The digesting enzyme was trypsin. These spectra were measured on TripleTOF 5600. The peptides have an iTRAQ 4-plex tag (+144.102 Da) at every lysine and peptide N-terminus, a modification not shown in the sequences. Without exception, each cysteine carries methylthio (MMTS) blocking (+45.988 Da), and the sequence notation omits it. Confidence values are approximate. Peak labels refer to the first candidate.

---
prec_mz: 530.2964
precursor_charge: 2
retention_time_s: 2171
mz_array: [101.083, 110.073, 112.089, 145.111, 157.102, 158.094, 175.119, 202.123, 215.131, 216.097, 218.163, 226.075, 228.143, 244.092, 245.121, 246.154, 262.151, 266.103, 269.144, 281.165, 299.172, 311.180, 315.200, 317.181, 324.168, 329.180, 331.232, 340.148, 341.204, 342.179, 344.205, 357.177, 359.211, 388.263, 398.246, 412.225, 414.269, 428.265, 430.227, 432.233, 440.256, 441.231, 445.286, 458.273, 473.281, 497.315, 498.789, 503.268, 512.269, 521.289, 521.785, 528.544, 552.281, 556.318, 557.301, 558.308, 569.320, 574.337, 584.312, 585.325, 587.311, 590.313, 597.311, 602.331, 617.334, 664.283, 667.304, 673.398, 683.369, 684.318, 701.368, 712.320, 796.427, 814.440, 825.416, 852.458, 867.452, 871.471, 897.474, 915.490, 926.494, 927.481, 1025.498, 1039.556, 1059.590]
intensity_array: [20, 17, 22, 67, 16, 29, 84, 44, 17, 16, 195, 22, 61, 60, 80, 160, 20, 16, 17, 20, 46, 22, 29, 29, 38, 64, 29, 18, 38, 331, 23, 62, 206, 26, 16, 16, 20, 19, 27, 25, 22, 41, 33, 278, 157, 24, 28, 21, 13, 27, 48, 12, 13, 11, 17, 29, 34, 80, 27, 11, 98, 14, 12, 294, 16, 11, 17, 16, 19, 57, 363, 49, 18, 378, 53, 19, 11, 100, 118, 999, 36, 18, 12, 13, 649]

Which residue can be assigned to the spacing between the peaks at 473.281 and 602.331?
Difference 129.050, in line with glutamate (E) (residue mass 129.043).

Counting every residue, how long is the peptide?
Residue count: 8.

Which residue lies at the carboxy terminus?
R, arginine.

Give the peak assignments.
175.119 [y1] | 262.151 [y2] | 458.273 [y4] | 587.311 [y5] | 701.368 [y6] | 814.440 [y7] | 246.154 [b1] | 473.281 [b3] | 602.331 [b4] | 158.094 [y1-NH3] | 245.121 [y2-NH3] | 342.179 [y3-NH3] | 440.256 [y4-H2O] | 684.318 [y6-NH3] | 796.427 [y7-H2O] | 584.312 [b4-H2O] | 218.163 [a1] | 445.286 [a3] | 521.289 [precursor-H2O^2+] | 521.785 [precursor-NH3^2+] | 1059.590 [precursor] | 216.097 [int. NE-CO] | 244.092 [int. NE] | 357.177 [int. LNE] | 145.111 [tag ion]

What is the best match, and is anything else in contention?
#1 TLNEVPSR (99%)

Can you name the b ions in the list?
b1, b3 and b4.

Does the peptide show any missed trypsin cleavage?
There are none.

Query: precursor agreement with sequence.
Theoretical m/z 530.2994; mass error -5.6 ppm.